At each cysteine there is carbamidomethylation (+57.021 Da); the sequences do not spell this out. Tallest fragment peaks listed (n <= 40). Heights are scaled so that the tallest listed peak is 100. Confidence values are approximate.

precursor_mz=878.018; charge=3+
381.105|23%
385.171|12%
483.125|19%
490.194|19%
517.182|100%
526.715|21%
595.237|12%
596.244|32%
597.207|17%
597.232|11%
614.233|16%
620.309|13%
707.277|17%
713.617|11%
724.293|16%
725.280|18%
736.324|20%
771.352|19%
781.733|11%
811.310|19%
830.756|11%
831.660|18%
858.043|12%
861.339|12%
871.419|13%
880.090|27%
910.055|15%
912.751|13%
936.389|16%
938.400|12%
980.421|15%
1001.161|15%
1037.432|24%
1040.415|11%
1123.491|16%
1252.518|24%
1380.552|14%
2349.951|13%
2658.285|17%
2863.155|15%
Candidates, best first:
- QCNNPPPQN[+0.9840]GGSPCSGPASETLDCS (prob. 0.80)
Measured neutral mass: 2631.032 Da
Peak identities:
b4 517.18
b12 1252.52
y3 381.11
int(TLDC) 490.19
y7 811.31
b5-NH3 597.21
b5 614.23
y6 724.29
b8 936.39
y13 1380.55
b23-NH3 2349.95
int(PASE) 385.17
y5 595.24

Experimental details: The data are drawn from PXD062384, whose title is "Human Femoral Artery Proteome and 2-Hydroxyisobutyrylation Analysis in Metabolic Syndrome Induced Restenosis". The analysed material came from Homo sapiens. enzyme=trypsin. MS instrument: timsTOF Pro. Peaks come from MaxQuant's processed lists, in which most multiply charged fragments are given as 1+.